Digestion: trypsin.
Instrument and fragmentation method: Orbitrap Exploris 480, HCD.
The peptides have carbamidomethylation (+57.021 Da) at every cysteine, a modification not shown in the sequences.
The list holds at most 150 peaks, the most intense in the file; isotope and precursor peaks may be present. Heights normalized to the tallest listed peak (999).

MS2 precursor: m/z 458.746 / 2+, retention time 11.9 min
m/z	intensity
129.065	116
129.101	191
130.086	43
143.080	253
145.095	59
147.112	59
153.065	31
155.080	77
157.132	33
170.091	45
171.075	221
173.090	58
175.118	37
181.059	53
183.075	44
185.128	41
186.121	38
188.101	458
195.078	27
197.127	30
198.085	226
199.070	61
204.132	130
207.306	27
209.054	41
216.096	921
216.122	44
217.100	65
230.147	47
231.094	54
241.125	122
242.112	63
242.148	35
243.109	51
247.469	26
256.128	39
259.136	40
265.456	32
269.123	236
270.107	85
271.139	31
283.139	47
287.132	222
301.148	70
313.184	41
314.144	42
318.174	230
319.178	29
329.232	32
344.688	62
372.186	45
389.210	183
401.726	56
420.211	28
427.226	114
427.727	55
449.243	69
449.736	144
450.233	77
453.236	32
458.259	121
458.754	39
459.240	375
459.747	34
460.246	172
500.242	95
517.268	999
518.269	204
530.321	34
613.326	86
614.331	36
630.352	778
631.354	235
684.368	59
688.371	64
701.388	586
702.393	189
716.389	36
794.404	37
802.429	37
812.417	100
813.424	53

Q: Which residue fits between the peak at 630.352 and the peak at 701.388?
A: The gap comes to 71.036. The residue that fits is alanine (A), residue mass 71.037.

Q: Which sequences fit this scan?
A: NTALGAANGK, secure

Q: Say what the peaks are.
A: 147.112 -> y1, 204.132 -> y2, 318.174 -> y3, 389.210 -> y4, 517.268 -> y6, 259.136 -> y6 2+, 630.352 -> y7, 701.388 -> y8, 802.429 -> y9, 216.096 -> b2, 287.132 -> b3, 129.101 -> y1-H2O, 130.086 -> y1-NH3, 186.121 -> y2-H2O, 301.148 -> y3-NH3, 372.186 -> y4-NH3, 500.242 -> y6-NH3, 613.326 -> y7-NH3, 198.085 -> b2-H2O, 199.070 -> b2-NH3, 269.123 -> b3-H2O, 270.107 -> b3-NH3, 188.101 -> a2, 449.736 -> prec-H2O 2+, 129.065 -> int(GA), 143.080 -> int(AA), 145.095 -> int(TA-CO), 155.080 -> int(TA-H2O), 157.132 -> int(AL-CO), 173.090 -> int(TA), 185.128 -> int(AL), 242.148 -> int(ALG), 243.109 -> int(ANG), 313.184 -> int(ALGA), 314.144 -> int(GAAN), 217.100 -> b2 M+1, 319.178 -> y3 M+1, 518.269 -> y6 M+1, 614.331 -> y7-NH3 M+1, 631.354 -> y7 M+1, 702.393 -> y8 M+1

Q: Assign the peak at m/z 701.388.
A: m/z 701.388 = y8; the last 8 residues (ALGAANGK), charge 1+.

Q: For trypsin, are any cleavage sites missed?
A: None present.